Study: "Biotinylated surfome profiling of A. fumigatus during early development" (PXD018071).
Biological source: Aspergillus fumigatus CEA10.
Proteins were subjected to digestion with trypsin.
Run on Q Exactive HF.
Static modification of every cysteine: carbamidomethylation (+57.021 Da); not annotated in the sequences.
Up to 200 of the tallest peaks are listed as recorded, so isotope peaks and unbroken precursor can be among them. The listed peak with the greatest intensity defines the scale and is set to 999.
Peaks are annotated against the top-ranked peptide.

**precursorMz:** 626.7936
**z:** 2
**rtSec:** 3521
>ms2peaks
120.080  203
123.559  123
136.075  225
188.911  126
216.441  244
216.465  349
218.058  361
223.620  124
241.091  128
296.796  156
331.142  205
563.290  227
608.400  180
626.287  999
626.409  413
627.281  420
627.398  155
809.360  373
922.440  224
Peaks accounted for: b2 at 218.06, b3 at 331.14, y4 at 563.29, y6 at 809.36, y7 at 922.44
Candidate: GCLIMDTTWR
P(correct): 90%
Also possible: none
Calculated monoisotopic mass: 1251.5740 Da; Mass error: -1.1 ppm; Source protein: Pyruvate carboxylase (KXV57_001557, A0A8H4IDC9); Residues: 578-587